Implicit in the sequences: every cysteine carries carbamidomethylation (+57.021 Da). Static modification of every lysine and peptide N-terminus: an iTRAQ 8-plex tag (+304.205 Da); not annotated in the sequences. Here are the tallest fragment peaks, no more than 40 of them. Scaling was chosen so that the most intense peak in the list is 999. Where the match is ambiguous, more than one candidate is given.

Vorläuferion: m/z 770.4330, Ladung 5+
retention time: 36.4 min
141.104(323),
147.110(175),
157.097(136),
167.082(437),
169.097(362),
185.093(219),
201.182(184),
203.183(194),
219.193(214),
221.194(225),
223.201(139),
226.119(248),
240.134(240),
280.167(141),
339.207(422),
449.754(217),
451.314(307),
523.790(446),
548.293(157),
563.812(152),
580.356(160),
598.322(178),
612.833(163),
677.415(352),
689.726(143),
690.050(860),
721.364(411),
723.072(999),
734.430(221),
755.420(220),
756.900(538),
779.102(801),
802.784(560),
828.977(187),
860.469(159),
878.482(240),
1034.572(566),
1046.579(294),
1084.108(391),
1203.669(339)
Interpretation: QDEKDKPQADVPAAVPSLPAGSGPEK
Probability correct: 0.99
PTMs: only the fixed ones
Chemical formula: C141[13C]28H279N43[15N]4O53
Mass error: -3.0 ppm
Intensity explained: 75%
Bond coverage: 14 of 25
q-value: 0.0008
Protein match: p97Bcnt protein (p97bcnt, B6F238)
Protein positions: 556-581
Species: Capra hircus
Observed mass: 3847.129 Da
Order taken from the database: Q1-D2, E3-D5, P7-D10, V15-L18, P19-A20, G21-S22
Labelled peaks:
- 157.10: internal-PS-CO
- 167.08: internal-PS-H2O
- 169.10: internal-PA
- 185.09: internal-PS
- 226.12: internal-PQ
- 240.13: internal-PAA
- 339.21: y3^2+
- 451.31: y1
- 523.79: y8^2+
- 548.29: b2
- 580.36: y2
- 612.83: b5^2+
- 677.42: y3
- 690.05: b10^3+
- 723.07: b11^3+
- 734.43: y4
- 755.42: b12^3+
- 779.10: b13^3+
- 802.78: b14^3+
- 828.98: b6^2+
- 860.47: y6-H2O
- 878.48: y6
- 1034.57: b10^2+
- 1046.58: y8
- 1084.11: b11^2+
- 1203.67: b14^2+

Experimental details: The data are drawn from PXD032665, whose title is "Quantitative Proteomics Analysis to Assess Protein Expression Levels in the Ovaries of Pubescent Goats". Species of origin: Capra hircus. The sample: strain: Anhui white goat; material: ovary; itraq mix: prepubertal and pubertal ovaries. Protein cleavage by trypsin. MS used: Q Exactive HF.